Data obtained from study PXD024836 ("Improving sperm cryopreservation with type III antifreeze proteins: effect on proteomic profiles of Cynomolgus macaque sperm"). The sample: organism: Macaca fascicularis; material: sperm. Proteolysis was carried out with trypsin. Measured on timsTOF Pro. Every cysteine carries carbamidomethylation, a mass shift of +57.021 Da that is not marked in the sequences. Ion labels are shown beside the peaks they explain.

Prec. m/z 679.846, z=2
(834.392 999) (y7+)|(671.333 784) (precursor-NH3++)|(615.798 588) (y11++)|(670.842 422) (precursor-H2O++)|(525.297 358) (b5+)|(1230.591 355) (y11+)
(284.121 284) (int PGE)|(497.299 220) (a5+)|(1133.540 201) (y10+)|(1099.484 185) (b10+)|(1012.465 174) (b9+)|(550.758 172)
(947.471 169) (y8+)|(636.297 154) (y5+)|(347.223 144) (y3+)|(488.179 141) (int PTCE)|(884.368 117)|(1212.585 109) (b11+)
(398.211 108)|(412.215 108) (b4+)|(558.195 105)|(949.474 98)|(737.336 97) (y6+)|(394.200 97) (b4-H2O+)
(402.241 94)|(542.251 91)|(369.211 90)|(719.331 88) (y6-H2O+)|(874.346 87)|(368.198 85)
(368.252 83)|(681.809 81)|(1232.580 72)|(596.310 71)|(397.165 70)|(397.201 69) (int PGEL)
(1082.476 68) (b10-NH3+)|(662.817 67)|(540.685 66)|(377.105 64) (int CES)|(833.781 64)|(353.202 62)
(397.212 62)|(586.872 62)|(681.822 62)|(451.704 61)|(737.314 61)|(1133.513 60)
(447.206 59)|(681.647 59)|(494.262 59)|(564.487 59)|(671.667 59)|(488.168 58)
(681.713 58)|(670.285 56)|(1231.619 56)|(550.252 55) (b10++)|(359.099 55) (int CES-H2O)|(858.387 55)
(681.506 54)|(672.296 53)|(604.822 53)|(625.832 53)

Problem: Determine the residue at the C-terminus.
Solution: K, lysine.

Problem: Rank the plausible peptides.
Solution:
* KPGELPTCESLK (99%)

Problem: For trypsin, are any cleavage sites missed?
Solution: No site was missed.

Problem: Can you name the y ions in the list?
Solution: y3, y5, y6, y7, y8, y10 and y11.